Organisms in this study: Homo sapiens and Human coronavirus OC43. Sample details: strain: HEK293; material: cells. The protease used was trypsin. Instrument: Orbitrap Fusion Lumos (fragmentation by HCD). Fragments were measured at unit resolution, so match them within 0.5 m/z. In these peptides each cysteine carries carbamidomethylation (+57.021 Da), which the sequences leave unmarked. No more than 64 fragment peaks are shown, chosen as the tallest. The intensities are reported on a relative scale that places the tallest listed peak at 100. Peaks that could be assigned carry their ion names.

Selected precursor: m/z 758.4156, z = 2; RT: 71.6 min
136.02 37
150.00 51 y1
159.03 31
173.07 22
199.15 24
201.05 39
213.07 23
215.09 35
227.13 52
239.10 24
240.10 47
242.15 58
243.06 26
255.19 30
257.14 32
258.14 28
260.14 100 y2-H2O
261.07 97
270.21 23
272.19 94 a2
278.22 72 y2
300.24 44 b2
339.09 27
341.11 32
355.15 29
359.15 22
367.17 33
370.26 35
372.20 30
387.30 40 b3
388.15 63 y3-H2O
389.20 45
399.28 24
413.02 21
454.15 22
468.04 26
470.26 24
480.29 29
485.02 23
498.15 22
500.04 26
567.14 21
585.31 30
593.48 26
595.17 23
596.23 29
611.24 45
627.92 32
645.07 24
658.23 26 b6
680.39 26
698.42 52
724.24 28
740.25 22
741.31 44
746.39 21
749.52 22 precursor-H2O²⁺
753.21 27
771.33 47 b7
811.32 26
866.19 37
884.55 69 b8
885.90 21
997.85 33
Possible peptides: {"WLSPSSILLLQQM": "very strong, 99%"}
Modified residues: none
Formula: C70H114N16O19S
Mass error: -0.0 ppm
Intensity explained: 27%
Bonds covered: 7 of 12
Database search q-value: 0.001
Protein: Maternal embryonic leucine zipper kinase (MELK, Q14680)
Protein's organism: Homo sapiens
Precursor neutral mass: 1514.817 Da
Peptide ends: one end was not made by the enzyme
Order not fixed by the main ion series: W1-L2, P4-S6, L9-Q11